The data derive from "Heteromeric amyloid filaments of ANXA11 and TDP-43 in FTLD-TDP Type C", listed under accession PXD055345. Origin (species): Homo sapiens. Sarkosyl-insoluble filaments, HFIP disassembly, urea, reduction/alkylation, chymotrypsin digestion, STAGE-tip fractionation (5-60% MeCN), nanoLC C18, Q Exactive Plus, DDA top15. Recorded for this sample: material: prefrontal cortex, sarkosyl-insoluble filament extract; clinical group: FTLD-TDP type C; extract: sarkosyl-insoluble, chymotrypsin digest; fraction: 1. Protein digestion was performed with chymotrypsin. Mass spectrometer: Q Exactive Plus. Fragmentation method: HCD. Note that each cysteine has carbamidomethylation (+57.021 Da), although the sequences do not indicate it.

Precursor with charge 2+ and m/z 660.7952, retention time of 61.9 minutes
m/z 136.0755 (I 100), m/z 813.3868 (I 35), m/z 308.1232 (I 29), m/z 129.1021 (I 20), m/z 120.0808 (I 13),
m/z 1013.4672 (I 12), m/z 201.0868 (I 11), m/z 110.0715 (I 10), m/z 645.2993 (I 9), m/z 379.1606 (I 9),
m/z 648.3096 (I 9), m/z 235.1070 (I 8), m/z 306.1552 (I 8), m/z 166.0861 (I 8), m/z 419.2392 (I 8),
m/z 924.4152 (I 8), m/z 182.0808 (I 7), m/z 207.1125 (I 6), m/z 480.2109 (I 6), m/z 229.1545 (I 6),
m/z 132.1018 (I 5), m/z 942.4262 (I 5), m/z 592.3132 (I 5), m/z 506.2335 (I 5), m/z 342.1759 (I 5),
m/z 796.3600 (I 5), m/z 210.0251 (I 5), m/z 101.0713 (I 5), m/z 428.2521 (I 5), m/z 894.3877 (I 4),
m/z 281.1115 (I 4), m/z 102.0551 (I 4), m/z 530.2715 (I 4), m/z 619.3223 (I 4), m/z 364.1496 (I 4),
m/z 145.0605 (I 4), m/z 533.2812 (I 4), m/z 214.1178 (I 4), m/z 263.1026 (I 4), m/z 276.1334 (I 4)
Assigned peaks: 166.09: y_1 +F, 281.11: y_2 +D, 645.30: y_5 +HIN, 813.39: y_7 +PA, 942.43: y_8 +E, 1013.47: y_9 +A, 145.06: b_2 +SG, 308.12: b_3 +Y, 379.16: b_4 +A, 263.10: y_2-H2O, 796.36: y_7-NH3, 924.42: y_8-H2O, 201.09: internal AE, 207.11: internal YA-CO, 235.11: internal YA, 306.16: internal PAH, 364.15: internal YAE, 419.24: internal PAHI, 533.28: internal PAHIN, 648.31: internal PAHIND, 102.06: imm. E, 110.07: imm. H, 120.08: imm. F, 136.08: imm. Y
Candidate peptides:
#1 SGYAEPAHINDF	very strong
Modified residues: none | Calculated mass: 1319.5782 Da | Precursor mass error: -1.8 ppm | Matched intensity: 77% | Backbone bonds with an ion: 7 of 11 | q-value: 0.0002 | Protein: Pre-mRNA-processing factor 17 (CDC40, O60508) | Location: 112-123 | Taxon: Homo sapiens